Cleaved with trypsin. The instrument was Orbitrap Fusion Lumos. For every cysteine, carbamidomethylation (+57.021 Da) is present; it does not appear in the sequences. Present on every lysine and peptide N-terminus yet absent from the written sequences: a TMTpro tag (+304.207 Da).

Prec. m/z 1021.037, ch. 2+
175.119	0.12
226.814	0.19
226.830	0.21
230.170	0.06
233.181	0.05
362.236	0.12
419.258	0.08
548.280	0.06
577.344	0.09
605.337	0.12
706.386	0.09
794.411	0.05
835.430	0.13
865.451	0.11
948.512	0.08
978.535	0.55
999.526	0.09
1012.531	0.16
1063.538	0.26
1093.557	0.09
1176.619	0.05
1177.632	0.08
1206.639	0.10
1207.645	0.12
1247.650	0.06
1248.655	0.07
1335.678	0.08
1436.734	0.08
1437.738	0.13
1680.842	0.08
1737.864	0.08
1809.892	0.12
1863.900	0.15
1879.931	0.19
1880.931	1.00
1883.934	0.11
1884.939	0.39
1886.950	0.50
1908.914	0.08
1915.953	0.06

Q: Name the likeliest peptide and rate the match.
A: GGWTELDLAQTNYLR
Posterior probability: 0.99

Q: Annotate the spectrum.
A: 175.119 is y1; 794.411 is y6; 865.451 is y7; 978.535 is y8; 1093.557 is y9; 1206.639 is y10; 1335.678 is y11; 1436.734 is y12; 362.236 is b1; 419.258 is b2; 605.337 is b3; 706.386 is b4; 835.430 is b5; 948.512 is b6; 1063.538 is b7; 1176.619 is b8; 1247.650 is b9; 548.280 is y4-NH3; 577.344 is a3; 1012.531 is prec-NH3^2; 1207.645 is y10 13C; 1248.655 is b9 13C; 1437.738 is y12 13C

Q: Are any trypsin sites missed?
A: No missed sites.

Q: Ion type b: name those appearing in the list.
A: b1, b2, b3, b4, b5, b6, b7, b8 and b9.